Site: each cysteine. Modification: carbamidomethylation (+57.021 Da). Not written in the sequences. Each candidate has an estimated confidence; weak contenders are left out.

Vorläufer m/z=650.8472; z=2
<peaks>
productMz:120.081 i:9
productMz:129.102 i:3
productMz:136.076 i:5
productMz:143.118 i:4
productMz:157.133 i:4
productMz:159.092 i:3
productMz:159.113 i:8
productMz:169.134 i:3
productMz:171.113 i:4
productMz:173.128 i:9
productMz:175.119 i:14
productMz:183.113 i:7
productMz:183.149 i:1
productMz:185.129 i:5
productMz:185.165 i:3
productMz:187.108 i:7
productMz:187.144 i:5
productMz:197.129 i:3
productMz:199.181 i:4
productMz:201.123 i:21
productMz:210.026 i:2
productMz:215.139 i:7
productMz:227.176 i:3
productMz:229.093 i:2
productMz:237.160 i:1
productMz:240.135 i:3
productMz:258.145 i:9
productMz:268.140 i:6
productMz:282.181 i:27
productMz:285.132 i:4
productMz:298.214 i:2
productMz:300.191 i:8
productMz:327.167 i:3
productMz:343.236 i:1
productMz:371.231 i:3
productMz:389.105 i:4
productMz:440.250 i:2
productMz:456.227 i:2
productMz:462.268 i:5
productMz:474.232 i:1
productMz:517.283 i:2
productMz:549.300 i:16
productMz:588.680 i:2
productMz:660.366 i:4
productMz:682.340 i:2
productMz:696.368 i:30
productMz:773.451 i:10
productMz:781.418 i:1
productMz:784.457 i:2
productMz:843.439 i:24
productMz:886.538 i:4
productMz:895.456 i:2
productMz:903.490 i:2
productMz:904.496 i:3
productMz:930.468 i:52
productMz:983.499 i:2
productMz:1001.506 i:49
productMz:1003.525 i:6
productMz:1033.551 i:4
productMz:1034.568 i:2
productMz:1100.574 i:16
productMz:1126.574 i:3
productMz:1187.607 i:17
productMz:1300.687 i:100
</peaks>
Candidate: ISVASFFSSSIR - confident
Mods: none; Molecular formula: C59H93N15O18; Monoisotopic mass: 1299.6823 Da; Bond coverage: 9 of 11; Neutral mass: 1299.680 Da
Assigned peaks: {"Imm-F": 120.08, "int(VA-28)": 143.12, "int(SV-28)": 159.11, "int(VA)": 171.11, "a(2)": 173.13, "y(1)": 175.12, "b(2)-18": 183.11, "int(SV)": 187.11, "b(2)": 201.12, "int(SVA-18)": 240.14, "int(SVA)": 258.15, "b(3)-18": 282.18, "b(3)": 300.19, "a(4)": 343.24, "b(4)": 371.23, "b(5)-18": 440.25, "y(4)": 462.27, "y(5)": 549.30, "y(6)": 696.37, "y(7)": 843.44, "y(8)": 930.47, "y(9)-18": 983.50, "y(9)": 1001.51, "y(10)": 1100.57, "b(11)": 1126.57, "y(11)": 1187.61, "p": 1300.69}

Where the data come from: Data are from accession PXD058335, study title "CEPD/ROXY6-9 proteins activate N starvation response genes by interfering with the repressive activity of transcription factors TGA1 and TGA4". The biological source of the sample is Arabidopsis thaliana. Peptides were generated by digestion with trypsin. Instrument for these spectra: Q Exactive HF. Multiply charged fragments may be listed at their singly charged m/z, since the data were charge-deconvoluted.